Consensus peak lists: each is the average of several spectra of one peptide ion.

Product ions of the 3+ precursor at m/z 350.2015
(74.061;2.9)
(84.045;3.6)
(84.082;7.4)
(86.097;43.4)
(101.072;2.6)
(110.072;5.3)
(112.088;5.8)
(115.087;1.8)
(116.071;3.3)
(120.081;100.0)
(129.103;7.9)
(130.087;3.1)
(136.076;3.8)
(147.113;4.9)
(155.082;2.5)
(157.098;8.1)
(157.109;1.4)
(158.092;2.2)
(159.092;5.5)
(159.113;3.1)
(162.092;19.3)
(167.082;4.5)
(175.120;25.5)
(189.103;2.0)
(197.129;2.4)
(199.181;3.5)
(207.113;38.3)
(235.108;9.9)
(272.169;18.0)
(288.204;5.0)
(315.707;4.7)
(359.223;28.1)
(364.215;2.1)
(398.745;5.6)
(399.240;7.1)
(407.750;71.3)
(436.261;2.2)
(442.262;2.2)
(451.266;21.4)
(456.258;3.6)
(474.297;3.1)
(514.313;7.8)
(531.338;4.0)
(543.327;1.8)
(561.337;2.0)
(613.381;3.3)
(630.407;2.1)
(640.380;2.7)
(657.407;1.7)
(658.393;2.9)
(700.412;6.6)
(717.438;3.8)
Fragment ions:
- 86.097: imm L/I
- 112.088: imm R-NH3
- 120.081: imm F
- 157.109: y1-H2O
- 158.092: y1-NH3
- 175.120: y1
- 207.113: a2
- 235.108: b2
- 272.169: y7+++
- 315.707: y5++
- 359.223: y6++
- 398.745: y7-H2O++
- 399.240: y7-NH3++
- 407.750: y7++
- 442.262: y8-H2O++
- 451.266: y8++
- 514.313: y4-NH3
- 531.338: y4
- 613.381: y5-NH3
- 630.407: y5
- 640.380: int. PSVSLR
- 700.412: y6-NH3
- 717.438: y6
Sequences that fit:
#1 FSPSVSLRR: near certain, 99%
Modifications: none
Calculated monoisotopic mass: 1047.5825 Da
Intensity explained: 77%
Species: Escherichia coli

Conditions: In terms of species, the sample is from Escherichia coli. Dissociation method: HCD.